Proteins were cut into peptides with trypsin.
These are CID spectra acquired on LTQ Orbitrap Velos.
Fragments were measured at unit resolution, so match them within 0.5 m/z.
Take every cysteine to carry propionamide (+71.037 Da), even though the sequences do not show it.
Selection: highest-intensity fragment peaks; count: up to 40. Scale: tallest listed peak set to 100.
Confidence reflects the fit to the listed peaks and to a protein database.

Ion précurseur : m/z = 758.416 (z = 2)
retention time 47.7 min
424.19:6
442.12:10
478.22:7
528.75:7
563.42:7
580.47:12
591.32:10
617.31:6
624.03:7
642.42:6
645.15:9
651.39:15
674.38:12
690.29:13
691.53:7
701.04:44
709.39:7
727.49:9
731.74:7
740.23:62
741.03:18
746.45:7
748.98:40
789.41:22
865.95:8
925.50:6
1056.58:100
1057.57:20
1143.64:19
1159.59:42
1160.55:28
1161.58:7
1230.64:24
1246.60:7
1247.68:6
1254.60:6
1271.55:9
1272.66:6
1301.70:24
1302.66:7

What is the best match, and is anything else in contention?
TLASSPGIVVLDDTK [firm]

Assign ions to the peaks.
478.22 = y4, 591.32 = y5, 690.29 = y6, 789.41 = y7, 1056.58 = y10, 528.75 = y10++, 1143.64 = y11, 1230.64 = y12, 1301.70 = y13, 651.39 = y13++, 727.49 = b8, 925.50 = b10, 563.42 = y11-H2O++, 642.42 = y13-H2O++, 442.12 = b5-H2O, 709.39 = b8-H2O, 748.98 = parent-H2O++, 1057.57 = y10 13C, 1302.66 = y13 13C

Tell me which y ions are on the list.
y4, y5, y6, y7, y10, y11, y12 and y13.